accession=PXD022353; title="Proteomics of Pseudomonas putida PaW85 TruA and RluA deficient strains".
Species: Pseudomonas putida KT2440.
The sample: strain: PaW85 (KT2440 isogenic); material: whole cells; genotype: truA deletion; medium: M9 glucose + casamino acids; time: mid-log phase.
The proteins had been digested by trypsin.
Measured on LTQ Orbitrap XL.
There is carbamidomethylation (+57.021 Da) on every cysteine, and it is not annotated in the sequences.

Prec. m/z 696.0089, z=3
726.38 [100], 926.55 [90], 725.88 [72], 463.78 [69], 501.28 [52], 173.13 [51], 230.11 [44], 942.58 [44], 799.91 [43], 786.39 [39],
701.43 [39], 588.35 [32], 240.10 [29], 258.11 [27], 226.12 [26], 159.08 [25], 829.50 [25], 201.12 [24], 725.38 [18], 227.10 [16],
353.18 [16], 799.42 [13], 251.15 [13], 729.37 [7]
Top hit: SAAMFMEAYGTPQIQALTR
Assignment confidence: 90%
Modified residues: none
Monoisotopic mass: 2085.0023 Da
Intensity explained: 35%
Cleavages seen: 6 of 18
Protein: Catabolic D-arginine dehydrogenase, FAD-dependent (dauA, Q88KP4)
Neutral mass: 2085.005 Da
Peak annotations:
mz,ion
159.08,b2
230.11,b3
463.78,y8²⁺
588.35,y5
701.43,y6
829.50,y7
926.55,y8